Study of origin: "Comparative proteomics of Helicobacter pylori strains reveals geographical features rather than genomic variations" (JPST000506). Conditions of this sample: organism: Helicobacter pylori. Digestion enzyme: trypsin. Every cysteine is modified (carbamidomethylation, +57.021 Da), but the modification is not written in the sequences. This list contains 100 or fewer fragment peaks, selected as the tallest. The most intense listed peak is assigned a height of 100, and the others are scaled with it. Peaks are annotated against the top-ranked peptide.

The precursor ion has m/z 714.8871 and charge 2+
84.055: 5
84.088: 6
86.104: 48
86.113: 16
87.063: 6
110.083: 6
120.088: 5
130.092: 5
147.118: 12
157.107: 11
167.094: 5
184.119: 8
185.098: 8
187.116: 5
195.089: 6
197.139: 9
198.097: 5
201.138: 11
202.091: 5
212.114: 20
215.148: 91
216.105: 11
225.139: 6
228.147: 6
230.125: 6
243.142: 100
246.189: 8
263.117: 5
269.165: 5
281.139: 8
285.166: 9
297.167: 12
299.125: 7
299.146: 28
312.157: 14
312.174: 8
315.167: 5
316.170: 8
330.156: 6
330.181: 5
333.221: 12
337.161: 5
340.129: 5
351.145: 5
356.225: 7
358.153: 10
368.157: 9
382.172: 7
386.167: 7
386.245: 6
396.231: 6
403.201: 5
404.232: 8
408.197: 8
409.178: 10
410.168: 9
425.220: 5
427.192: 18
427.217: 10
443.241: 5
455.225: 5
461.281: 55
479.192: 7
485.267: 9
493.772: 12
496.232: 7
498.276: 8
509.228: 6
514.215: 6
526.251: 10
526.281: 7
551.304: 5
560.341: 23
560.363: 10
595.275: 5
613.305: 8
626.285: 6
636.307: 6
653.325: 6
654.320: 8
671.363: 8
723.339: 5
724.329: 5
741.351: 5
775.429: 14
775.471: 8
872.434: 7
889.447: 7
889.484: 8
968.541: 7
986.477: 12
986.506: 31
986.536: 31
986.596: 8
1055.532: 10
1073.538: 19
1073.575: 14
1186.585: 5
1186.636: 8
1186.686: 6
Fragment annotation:
y3: 333.221
y5: 461.281
y6: 560.341
y8: 775.429
y9: 889.484
y10: 986.536
y10(2+): 493.772
y11: 1073.575
y12: 1186.636
b3: 356.225
y4-H2O: 386.245
y7-NH3: 671.363
y9-NH3: 872.434
y10-H2O: 968.541
y10-NH3(2+): 485.267
y11-H2O: 1055.532
Candidate peptides:
1) LEISPNSQVGASVK: 0.99
Modifications: none
Chemical formula: C61H105N17O22
Calculated monoisotopic mass: 1427.7620 Da
Error: -1.7 ppm
Share of listed intensity explained: 20%
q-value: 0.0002
Precursor neutral mass: 1427.760 Da